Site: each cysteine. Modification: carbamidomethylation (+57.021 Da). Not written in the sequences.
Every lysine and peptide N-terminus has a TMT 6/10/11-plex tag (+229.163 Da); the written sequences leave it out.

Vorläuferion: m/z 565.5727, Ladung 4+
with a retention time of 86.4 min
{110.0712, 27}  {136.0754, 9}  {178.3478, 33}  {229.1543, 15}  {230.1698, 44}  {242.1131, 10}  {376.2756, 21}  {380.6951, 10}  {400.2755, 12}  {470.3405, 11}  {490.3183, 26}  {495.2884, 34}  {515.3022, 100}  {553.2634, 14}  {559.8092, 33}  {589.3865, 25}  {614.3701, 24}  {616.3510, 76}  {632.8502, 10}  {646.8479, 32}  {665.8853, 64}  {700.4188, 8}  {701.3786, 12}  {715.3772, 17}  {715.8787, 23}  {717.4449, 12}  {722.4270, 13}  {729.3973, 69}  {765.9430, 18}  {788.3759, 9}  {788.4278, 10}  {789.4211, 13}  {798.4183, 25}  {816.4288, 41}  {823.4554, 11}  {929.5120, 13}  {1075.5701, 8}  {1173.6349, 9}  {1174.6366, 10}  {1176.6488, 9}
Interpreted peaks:
* 110.0712 = imm(H)
* 230.1698 = intact tag
* 376.2756 = y(1)+
* 400.2755 = b(2)+
* 490.3183 = y(2)+
* 515.3022 = b(3)+
* 559.8092 = y(7)++
* 589.3865 = y(3)+
* 614.3701 = b(4)+
* 616.3510 = y(8)++
* 665.8853 = y(9)++
* 700.4188 = y(4)-NH3+
* 715.3772 = b(11)++
* 715.8787 = b(11)++ 13C
* 717.4449 = y(4)+
* 722.4270 = y(10)++
* 729.3973 = b(5)+
* 765.9430 = y(11)++
* 798.4183 = b(6)-H2O+
* 816.4288 = b(6)+
* 823.4554 = y(12)++
* 929.5120 = b(7)+
Possible peptides:
1. GLDVDSLVIEHIQVNK + a sodium ion in place of a proton (+21.982 Da) (site open) - very likely

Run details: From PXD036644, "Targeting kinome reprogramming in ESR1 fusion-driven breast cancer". The study covers Homo sapiens and Mus musculus. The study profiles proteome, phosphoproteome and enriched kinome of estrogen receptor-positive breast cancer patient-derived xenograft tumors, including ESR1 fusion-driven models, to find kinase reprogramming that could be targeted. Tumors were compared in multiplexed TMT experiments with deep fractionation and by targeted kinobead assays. Cryo-pulverized tumors lysed in 8M urea, LysC/trypsin digested, TMT11 labelled, high-pH RP fractionated (96 to 25 fractions); Fe-NTA phosphopeptide enrichment; Easy-nLC 1200 with Orbitrap Fusion Lumos, HCD. Sample conditions: material: patient-derived xenograft tumor; clinical group: ER-positive breast cancer; fraction: 05. Enzyme: trypsin. Acquired with HCD fragmentation.